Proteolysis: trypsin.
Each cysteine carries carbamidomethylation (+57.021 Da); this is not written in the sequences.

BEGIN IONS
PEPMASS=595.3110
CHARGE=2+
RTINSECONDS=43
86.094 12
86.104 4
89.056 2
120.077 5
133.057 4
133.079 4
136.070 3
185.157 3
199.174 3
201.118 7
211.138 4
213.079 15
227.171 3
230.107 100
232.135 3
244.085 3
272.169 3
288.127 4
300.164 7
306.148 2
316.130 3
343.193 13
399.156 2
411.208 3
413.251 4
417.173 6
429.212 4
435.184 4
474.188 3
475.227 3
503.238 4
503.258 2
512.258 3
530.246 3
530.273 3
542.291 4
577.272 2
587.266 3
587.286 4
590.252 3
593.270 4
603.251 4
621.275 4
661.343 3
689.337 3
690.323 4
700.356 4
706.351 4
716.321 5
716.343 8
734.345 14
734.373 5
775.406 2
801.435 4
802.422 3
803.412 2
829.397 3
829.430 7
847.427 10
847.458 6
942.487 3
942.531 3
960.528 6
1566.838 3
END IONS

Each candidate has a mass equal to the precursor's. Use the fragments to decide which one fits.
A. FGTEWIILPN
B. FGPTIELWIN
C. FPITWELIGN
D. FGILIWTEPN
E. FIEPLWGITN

Best fit: A
b and y ions that find a matching peak: 7 for A, 0 for B, 0 for C, 1 for D and 0 for E.

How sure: secure, 99%
Matched peaks:
230.107  y_2+
343.193  y_3+
306.148  b_3+
435.184  b_4+
621.275  b_5+
734.345  b_6+
847.427  b_7+
960.528  b_8+
288.127  b_3-H2O+
417.173  b_4-H2O+
603.251  b_5-H2O+
716.343  b_6-H2O+
829.430  b_7-H2O+
942.487  b_8-H2O+
593.270  a_5+
706.351  a_6+
413.251  int. WII
429.212  int. EWI
542.291  int. EWII
86.094  imm(L/I)
120.077  imm(F)